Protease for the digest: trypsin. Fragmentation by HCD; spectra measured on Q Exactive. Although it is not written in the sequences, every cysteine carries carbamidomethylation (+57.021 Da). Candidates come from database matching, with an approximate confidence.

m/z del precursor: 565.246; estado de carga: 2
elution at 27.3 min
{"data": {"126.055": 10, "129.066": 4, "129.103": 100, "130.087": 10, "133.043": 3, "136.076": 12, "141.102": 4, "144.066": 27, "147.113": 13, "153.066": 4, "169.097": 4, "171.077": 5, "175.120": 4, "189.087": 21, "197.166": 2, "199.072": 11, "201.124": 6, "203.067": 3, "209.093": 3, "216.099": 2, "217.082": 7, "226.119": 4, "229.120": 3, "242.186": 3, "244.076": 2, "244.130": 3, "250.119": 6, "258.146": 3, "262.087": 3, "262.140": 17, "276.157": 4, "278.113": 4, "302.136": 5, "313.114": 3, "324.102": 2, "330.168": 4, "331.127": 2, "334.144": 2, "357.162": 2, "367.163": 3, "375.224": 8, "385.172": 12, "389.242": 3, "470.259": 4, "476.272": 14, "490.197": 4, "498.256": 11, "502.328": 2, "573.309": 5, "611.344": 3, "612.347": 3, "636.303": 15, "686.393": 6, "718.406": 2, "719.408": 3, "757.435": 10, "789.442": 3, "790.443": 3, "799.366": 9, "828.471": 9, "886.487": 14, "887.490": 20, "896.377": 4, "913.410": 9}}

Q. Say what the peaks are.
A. 147.11 y1 +K; 262.14 y2 +D; 375.22 y3 +L; 476.27 y4 +T; 636.30 y5 +C; 799.37 y6 +Y; 913.41 y7 +N; 217.08 b2 +DT; 331.13 b3 +N; 129.10 y1-H2O; 130.09 y1-NH3; 244.13 y2-H2O; 896.38 y7-NH3; 199.07 b2-H2O; 313.11 b3-H2O; 189.09 a2; 330.17 int. TLD; 490.20 int. CTLD; 133.04 imm(C(cam)); 136.08 imm(Y)

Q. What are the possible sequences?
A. DTNYCTLDK - confident, 99%